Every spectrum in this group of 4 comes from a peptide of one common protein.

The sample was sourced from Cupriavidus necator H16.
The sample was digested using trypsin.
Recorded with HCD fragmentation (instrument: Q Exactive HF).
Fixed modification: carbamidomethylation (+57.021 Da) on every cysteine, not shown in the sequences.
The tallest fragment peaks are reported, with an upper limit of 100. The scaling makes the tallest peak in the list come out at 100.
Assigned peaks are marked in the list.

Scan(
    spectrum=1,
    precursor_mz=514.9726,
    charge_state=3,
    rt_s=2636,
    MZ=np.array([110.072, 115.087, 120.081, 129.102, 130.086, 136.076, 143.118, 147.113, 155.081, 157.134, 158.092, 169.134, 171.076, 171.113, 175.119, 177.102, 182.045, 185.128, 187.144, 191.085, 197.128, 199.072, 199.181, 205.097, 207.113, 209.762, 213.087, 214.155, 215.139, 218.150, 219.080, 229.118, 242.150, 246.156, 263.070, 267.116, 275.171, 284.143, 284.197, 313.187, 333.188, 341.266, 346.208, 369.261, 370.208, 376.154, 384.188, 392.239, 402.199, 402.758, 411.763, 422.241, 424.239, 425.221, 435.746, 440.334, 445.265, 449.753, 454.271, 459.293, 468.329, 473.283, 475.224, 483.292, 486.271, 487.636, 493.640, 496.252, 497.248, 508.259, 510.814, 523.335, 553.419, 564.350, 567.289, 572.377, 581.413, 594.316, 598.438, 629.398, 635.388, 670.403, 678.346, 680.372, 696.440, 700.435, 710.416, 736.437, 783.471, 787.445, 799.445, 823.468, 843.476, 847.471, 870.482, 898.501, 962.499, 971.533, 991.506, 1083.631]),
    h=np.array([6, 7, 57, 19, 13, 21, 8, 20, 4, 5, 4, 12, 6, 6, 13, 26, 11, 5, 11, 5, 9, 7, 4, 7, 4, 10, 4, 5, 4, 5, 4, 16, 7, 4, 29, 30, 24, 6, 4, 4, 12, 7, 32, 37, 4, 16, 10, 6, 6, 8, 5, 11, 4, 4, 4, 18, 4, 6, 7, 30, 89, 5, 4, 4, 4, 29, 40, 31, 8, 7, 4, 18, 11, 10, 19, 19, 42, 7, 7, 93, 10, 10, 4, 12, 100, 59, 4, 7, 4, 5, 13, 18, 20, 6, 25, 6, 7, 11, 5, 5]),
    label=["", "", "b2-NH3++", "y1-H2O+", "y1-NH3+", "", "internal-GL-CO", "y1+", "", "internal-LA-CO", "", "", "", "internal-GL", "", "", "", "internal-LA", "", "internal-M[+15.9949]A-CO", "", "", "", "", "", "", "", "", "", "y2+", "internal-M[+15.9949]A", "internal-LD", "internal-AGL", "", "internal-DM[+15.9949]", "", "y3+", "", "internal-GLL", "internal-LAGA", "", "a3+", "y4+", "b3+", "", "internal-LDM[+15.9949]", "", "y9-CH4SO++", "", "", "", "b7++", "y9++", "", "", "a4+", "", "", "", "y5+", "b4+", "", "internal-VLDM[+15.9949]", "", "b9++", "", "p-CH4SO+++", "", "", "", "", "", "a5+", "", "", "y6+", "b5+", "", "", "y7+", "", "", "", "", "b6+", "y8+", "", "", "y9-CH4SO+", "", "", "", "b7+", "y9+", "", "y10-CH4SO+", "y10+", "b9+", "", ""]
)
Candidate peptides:
* RVLVLDM[+15.9949]AGLLAGAK - near certain

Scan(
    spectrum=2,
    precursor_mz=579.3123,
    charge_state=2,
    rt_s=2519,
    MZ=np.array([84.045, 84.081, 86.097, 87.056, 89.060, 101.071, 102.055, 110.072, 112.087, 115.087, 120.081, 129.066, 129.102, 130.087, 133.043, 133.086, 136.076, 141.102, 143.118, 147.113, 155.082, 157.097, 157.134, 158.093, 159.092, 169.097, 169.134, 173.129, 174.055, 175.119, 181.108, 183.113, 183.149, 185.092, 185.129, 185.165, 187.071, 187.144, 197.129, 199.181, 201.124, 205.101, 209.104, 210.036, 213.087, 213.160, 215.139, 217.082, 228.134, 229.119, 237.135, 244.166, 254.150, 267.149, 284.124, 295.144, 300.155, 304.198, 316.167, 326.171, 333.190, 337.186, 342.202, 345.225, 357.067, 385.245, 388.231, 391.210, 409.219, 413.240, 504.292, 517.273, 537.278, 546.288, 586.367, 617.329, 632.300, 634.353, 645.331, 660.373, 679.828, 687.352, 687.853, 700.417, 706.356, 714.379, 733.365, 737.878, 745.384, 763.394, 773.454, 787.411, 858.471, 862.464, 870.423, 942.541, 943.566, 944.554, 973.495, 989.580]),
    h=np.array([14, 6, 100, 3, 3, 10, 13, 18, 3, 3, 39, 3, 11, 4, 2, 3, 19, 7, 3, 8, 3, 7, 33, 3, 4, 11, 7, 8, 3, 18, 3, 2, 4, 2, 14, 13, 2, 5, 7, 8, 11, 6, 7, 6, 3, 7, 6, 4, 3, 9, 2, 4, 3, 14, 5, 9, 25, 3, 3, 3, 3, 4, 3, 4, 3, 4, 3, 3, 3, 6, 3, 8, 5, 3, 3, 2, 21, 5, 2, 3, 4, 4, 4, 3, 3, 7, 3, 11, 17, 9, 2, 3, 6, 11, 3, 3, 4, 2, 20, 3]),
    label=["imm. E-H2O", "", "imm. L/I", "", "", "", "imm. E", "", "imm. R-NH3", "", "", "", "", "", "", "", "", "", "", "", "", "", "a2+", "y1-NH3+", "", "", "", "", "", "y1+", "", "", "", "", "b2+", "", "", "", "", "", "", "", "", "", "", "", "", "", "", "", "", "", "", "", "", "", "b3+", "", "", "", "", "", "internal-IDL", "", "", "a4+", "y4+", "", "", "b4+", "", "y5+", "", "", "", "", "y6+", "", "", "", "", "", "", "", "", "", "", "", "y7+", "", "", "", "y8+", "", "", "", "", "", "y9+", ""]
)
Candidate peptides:
* AIDLIDEAAAR - near certain
Probable co-eluting peptide: FFVETSLGTR [z=2] - b2+ 295.144, y3+ 333.190, y6+ 634.353, y7+ 763.394, y8+ 862.464

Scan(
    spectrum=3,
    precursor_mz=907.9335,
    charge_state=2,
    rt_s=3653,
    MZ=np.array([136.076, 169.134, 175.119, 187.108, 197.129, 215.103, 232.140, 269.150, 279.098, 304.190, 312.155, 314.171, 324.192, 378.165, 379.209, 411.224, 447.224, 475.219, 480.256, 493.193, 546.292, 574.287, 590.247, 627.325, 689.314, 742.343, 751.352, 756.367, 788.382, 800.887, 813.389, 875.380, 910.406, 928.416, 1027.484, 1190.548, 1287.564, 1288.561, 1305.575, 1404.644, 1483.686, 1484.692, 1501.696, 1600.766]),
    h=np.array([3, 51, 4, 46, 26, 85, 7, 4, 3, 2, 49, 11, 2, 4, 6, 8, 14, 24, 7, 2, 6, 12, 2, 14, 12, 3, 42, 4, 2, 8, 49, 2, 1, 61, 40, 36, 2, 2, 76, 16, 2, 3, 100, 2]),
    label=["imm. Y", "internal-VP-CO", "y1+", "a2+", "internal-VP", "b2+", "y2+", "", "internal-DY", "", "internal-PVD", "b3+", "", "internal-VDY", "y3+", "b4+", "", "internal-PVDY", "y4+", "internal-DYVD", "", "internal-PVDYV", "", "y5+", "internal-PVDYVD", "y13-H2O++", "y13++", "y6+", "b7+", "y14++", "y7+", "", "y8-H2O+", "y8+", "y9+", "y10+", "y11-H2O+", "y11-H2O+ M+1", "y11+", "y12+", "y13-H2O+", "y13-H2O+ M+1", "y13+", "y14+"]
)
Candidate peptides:
* DVVPVDYVDGEFTFGR - near certain

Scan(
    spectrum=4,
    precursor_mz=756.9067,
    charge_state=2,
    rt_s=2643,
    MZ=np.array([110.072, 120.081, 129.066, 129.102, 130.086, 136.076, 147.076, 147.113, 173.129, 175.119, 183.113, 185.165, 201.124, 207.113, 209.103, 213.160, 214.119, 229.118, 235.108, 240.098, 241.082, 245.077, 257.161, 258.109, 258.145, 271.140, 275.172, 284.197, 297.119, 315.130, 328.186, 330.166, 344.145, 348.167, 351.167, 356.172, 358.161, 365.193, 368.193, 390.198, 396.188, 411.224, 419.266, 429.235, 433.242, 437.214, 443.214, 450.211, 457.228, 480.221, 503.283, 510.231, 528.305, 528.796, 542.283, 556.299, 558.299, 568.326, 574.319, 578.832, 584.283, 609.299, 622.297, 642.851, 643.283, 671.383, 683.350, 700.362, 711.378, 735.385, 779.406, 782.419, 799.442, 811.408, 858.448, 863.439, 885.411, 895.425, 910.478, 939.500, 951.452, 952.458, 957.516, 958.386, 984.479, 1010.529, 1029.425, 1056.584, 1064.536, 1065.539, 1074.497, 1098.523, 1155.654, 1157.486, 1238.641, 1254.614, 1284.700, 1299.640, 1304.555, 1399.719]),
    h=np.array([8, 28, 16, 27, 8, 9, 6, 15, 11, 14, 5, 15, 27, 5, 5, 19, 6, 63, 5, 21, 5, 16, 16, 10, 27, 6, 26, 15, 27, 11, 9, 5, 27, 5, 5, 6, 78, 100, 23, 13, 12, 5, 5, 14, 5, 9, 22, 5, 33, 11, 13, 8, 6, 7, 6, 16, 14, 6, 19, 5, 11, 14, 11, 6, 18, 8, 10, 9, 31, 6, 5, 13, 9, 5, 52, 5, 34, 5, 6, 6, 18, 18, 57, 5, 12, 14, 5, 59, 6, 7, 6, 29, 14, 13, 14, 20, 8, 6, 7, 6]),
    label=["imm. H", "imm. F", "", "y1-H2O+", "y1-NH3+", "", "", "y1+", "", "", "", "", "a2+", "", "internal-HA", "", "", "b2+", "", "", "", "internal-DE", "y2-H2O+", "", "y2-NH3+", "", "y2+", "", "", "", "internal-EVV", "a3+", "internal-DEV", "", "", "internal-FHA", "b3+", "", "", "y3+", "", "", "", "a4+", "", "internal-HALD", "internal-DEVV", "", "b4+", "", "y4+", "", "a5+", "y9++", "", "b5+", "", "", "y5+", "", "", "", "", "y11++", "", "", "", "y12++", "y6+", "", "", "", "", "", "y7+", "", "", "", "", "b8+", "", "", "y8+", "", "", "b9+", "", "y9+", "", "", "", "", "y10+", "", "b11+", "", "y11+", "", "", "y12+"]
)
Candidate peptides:
* IDEVVVFHALDQK - near certain

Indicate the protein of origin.
Chaperone protein ClpB (clpB1, Q0K9H5).

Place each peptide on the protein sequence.
RVLVLDMAGLLAGAK (235-249), AIDLIDEAAAR (389-399), IDEVVVFHALDQK (759-771), DVVPVDYVDGEFTFGR (844-859).

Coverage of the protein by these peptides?
In residues: 55 of 862, or 6%.